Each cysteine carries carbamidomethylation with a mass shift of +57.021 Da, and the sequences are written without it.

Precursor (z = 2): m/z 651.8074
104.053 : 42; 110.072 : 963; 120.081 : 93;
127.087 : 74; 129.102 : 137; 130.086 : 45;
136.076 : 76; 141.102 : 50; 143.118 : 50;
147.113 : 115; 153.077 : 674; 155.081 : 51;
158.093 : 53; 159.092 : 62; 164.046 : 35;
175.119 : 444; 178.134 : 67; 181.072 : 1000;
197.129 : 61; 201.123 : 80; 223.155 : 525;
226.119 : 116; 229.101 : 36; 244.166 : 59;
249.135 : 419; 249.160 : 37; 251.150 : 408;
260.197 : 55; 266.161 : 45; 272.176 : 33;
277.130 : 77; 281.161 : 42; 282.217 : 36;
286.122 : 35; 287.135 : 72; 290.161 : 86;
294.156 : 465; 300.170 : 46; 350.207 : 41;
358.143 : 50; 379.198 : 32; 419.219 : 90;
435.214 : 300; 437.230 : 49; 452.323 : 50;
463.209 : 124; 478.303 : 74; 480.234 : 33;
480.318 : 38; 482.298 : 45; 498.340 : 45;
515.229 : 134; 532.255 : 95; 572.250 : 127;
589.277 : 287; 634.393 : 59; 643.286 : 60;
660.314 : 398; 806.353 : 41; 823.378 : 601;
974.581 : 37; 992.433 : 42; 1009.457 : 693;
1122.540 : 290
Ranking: {"[Carbamyl]-HLWYAGPMER": "99%"}
PTMs: carbamylation on the N-terminus; Molecular formula: C59H83N17O15S; Calculated mass: 1301.5975 Da; Protein's organism: Homo sapiens; Measured neutral mass: 1301.600 Da
Annotation: {"181.072": "b_1", "110.072": "imm(H)", "1009.457": "y_8", "153.077": "a_1", "823.378": "y_7", "294.156": "b_2", "175.119": "y_1", "660.314": "y_6", "1122.540": "y_9", "589.277": "y_5", "515.229": "y_4-NH3", "572.250": "y_5-NH3", "226.119": "AGP internal", "532.255": "y_4", "136.076": "imm(Y)", "127.087": "GP-CO internal", "287.135": "y_2-NH3", "159.092": "imm(W)", "158.093": "y_1-NH3", "155.081": "GP internal", "358.143": "PME internal", "300.170": "LW internal", "266.161": "a_2", "104.053": "imm(M)", "992.433": "y_8-NH3", "806.353": "y_7-NH3", "229.101": "PM internal", "286.122": "GPM internal", "272.176": "LW-CO internal", "480.234": "b_3"}

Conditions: The sample analysed here came from Homo sapiens. Sample details: clinical group: histologically normal; time: adult; material: monocytes; extract: basic reversed-phase peptide fractionation; method: basic reversed-phase fractionation, LTQ Orbitrap Velos; fraction: 24. MS/MS fragmentation: HCD.